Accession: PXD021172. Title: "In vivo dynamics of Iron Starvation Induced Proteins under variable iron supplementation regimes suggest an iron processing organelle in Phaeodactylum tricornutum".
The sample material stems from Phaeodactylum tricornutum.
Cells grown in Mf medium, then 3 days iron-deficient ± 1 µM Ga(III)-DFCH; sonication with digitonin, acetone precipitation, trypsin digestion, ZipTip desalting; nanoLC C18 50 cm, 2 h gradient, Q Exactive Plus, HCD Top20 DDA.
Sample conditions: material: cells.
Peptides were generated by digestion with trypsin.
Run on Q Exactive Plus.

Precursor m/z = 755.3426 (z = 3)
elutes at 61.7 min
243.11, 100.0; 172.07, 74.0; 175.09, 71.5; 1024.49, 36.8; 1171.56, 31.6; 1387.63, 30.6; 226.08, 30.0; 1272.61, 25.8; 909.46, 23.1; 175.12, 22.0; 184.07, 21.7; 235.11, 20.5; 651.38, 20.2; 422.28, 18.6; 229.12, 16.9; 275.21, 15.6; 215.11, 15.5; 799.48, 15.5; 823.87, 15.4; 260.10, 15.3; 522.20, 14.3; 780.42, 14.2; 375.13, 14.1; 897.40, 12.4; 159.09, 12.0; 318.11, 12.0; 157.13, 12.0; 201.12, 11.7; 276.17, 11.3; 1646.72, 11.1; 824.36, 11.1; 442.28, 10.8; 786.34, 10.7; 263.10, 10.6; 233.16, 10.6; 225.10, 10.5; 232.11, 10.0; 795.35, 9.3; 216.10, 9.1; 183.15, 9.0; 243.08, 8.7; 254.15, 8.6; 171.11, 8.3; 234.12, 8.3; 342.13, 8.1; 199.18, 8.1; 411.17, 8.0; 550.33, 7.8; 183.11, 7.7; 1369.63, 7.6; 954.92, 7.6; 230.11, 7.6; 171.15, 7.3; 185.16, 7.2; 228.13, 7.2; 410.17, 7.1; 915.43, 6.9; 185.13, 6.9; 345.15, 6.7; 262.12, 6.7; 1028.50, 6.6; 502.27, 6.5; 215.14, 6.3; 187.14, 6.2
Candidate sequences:
1. NGAIDFGW(ox)DTFDEETQFKK, probability 0.90
PTMs: oxidation on W8
Explained intensity: 69%
Observed mass: 2263.006 Da
Assignments: y2+ (275.21); y3+ (422.28); y4+ (550.33); y5+ (651.38); y6+ (780.42); y7+ (909.46); y8+ (1024.49); y9+ (1171.56); y10+ (1272.61); y11+ (1387.63); y12++ (795.35); y13+ (1646.72); y13++ (823.87); y14++ (897.40); y15++ (954.92); b2+ (172.07); b3+ (243.11); y11-H2O+ (1369.63); y12-H2O++ (786.34); b3-H2O+ (225.10); b3-NH3+ (226.08); a3+ (215.11); int. AI-CO (157.13); int. AI (185.13); int. ID-CO (201.12); int. ID (229.12); int. TQ (230.11); int. GW(ox)-CO (232.11); int. DF-CO (235.11); int. GW(ox) (260.10); int. DF (263.10); int. FK (276.17); int. W(ox)D (318.11); int. GW(ox)D (375.13); int. DFGW(ox) (522.20); immonium W (159.09)